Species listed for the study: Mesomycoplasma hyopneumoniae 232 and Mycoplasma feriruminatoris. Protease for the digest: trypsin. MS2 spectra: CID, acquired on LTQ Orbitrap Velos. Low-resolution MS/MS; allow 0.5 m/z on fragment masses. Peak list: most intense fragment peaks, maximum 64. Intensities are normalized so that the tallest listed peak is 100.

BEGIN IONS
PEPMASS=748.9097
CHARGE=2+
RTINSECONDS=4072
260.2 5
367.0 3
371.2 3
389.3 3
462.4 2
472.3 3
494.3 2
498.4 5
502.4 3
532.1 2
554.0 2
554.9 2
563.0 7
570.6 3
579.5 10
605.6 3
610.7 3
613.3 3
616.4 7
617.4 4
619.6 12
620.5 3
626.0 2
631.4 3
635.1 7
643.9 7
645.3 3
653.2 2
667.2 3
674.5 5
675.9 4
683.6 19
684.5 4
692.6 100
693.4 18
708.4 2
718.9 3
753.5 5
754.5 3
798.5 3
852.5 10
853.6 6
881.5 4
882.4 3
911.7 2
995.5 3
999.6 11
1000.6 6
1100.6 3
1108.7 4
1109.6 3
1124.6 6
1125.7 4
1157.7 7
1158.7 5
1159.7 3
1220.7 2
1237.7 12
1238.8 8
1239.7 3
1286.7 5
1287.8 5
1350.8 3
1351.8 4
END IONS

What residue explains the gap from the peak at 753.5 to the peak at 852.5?
Observed 99.0, residue mass 99.1, matched to valine (V).

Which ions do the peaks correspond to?
260.2: y2; 389.3: y3; 498.4: b5; 502.4: y4; 579.5: y10^2+; 616.4: y5; 619.6: b11^2+; 643.9: y11^2+; 645.3: b6; 683.6: y12-H2O^2+; 692.6: y12^2+; 753.5: y6; 754.5: y6 iso1; 852.5: y7; 881.5: b8; 995.5: b9; 999.6: y8; 1000.6: y8 iso1; 1100.6: y9; 1108.7: b10; 1109.6: b10 iso1; 1157.7: y10; 1158.7: y10 iso1; 1220.7: b11-NH3; 1237.7: b11; 1238.8: b11 iso1; 1286.7: y11; 1287.8: y11 iso1; 1350.8: b12; 1351.8: b12 iso1

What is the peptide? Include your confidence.
IPEGTFVHNIELK (99%)

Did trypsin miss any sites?
No missed cleavages.